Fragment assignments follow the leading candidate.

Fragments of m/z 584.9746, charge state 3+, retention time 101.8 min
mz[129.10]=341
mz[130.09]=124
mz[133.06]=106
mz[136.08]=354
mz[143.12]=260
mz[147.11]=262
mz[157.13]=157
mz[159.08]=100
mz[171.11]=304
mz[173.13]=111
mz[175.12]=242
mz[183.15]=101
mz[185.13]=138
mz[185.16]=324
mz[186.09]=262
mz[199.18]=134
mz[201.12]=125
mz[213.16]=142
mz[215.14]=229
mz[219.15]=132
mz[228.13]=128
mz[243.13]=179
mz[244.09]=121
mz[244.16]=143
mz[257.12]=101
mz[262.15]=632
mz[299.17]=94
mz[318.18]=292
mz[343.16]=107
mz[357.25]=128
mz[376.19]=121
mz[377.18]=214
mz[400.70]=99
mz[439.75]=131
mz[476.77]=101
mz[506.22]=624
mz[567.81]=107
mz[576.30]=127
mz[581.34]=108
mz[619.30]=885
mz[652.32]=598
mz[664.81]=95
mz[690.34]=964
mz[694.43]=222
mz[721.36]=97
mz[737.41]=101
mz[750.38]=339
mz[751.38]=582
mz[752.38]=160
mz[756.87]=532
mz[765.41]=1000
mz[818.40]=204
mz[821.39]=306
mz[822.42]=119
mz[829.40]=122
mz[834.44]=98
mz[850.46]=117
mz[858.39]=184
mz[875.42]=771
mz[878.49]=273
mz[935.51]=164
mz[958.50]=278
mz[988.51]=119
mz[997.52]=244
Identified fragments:
765.41,b7
690.34,y6
619.30,y5
875.42,y8
262.15,y2
506.22,y4
652.32,b6
171.11,int(LG)
878.49,b8
186.09,int(GQ)
143.12,int(LG-CO)
175.12,y1
215.14,int(LQ(+0.98)-CO)
377.18,y3
818.40,y7
858.39,y8-NH3
243.13,int(LQ(+0.98))
935.51,b9
157.13,int(AL-CO)
185.13,int(AL)
439.75,b8++
988.51,y9
567.81,b11++
257.12,int(GQA)
737.41,a7
400.70,y7-H2O++
299.17,int(LGQ)
Candidate: LMHQAALLGQALQ(+0.98)DSR
Reliability: 99%
Formula: C74H125N23O24S
Theoretical neutral mass: 1751.8989 Da
Taxon: Homo sapiens
Neutral mass: 1751.902 Da
Order taken from the database: L1-A6

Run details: The biological material was derived from Homo sapiens. Conditions of this sample: material: glioblastoma cell line cells. Peptide fragmentation: HCD.